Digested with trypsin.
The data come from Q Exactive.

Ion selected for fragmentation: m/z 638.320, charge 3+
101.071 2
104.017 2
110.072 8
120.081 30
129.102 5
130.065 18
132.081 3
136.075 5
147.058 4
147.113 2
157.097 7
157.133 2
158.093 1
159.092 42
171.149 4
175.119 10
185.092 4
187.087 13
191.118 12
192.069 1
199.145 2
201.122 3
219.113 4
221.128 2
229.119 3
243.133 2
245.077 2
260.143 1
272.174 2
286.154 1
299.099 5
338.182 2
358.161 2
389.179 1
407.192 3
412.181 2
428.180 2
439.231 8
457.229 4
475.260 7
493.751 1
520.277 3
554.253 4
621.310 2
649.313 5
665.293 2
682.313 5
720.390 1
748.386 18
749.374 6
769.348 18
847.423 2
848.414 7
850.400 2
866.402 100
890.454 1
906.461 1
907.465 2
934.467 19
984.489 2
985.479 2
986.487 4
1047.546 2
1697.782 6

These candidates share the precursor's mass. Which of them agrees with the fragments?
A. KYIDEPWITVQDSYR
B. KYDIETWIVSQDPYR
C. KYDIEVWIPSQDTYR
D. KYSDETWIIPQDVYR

Chosen: C (KYDIEVWIPSQDTYR). b and y ions that find a matching peak: 4 for A, 5 for B, 13 for C and 2 for D.

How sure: 0.99
Explained peaks: 101.071 = Q immonium, 136.075 = Y immonium, 157.097 = internal-PS-CO, 158.093 = y1-NH3, 159.092 = W immonium, 175.119 = y1, 185.092 = internal-PS, 201.122 = internal-DI-CO, 229.119 = internal-DI, 243.133 = internal-IE, 286.154 = internal-VW, 338.182 = y2, 358.161 = internal-DIE, 389.179 = b3-H2O, 407.192 = b3, 428.180 = internal-PSQD, 439.231 = y3, 457.229 = internal-DIEV, 520.277 = b4, 554.253 = y4, 649.313 = b5, 665.293 = y5-NH3, 682.313 = y5, 720.390 = a6, 748.386 = b6, 769.348 = y6, 866.402 = y7, 934.467 = b7, 1047.546 = b8